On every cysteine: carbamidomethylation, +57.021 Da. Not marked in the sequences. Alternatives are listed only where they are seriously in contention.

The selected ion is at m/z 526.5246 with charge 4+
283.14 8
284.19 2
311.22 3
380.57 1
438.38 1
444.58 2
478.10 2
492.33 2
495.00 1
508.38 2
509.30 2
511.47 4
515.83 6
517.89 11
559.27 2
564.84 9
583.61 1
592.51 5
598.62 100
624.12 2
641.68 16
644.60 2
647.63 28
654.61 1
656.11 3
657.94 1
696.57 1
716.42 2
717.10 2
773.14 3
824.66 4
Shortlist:
1. YFTFLGKEEIDRLEQSK (confidence 99%)
Molecular formula: C96H147N23O30
Mass error: +0.4 ppm
Bond coverage: 5 of 16
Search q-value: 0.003
Protein match: Tyrosine--tRNA ligase (tyrS, A6QHR2)
Observed mass: 2102.069 Da
Residues whose order the peaks leave open: G6-K17
Peaks accounted for:
283.14 → a(2)
311.22 → b(2)
478.10 → y(12)+++
515.83 → y(13)+++
564.84 → y(14)+++
598.62 → y(15)+++
641.68 → y(16)-H2O+++ or y(16)-NH3+++
647.63 → y(16)+++
773.14 → y(13)++

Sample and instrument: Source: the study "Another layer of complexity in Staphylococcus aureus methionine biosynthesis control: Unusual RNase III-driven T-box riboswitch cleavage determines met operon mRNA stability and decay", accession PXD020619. The origin of the sample is Staphylococcus aureus subsp. aureus str. Newman. Sample conditions: strain: Newman; material: cells; medium: chemically defined medium without methionine; treatment: methionine addition after methionine deprivation; dose: 10 mM methionine. Digestion protease: trypsin. The fragment scans are low resolution (about ±0.5 m/z).